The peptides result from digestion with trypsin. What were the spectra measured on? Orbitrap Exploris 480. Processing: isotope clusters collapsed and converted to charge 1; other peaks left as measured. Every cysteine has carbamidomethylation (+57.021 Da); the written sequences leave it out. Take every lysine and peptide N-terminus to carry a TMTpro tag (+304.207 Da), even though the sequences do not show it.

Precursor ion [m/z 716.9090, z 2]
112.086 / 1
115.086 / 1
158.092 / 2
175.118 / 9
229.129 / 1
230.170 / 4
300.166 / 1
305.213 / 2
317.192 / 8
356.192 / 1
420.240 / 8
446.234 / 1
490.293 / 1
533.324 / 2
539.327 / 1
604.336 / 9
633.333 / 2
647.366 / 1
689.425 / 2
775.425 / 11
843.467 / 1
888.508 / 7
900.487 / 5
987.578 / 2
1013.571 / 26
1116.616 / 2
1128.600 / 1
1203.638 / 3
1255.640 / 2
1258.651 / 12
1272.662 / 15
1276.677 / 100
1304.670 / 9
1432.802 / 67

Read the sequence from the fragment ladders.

Since the precursor at m/z 716.9090 has charge 2+, its neutral mass is 1431.803 Da.

y series, C-terminal residue first, counted from water plus a proton (19.018):
y1 175.118: +156.100 = R
y3 317.192: +142.074 = possibly A + A
y4 446.234: +129.042 = E
y 843.467: +397.233 = a gap, not read here
y 900.487: +57.020 = G
y 1013.571: +113.084 = L/I
How far from the last y ion to MH+? 419.24 = D with the terminal +304.21

From the N-terminus, the b series, with one proton (1.007) as its origin:
b1 420.240: +419.233 = D with the terminal +304.21
b2 533.324: +113.084 = L/I
b 647.366: +114.042 = possibly N, or G + G
b 775.425: +128.059 = Q
b 888.508: +113.083 = L/I
b 987.578: +99.070 = V
b 1116.616: +129.038 = E
(MH+ - H2O) less the final b ion: 298.18 = a gap, not read here

Between the cleavages of b 647.366 and y 843.467, by the precursor mass: 57.01 = G

Putting the steps together: DLGGQLVE[142.074]R. This is not a full sequence. I and L are not distinguished.

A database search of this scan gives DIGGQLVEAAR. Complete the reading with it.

142.074: AA, 142.074 by calculation
Total: 1431.801 Da calculated, 1431.803 Da from the precursor.

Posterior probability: 99%
Labelled peaks: {"112.086": "immonium R-NH3", "158.092": "y1-NH3", "175.118": "y1", "229.129": "y2-NH3", "300.166": "y3-NH3", "305.213": "whole tag", "317.192": "y3", "356.192": "int IGGQ", "420.240": "b1", "446.234": "y4", "533.324": "b2", "647.366": "b4", "775.425": "b5", "843.467": "y8", "888.508": "b6", "900.487": "y9", "987.578": "b7", "1013.571": "y10", "1116.616": "b8", "1432.802": "p"}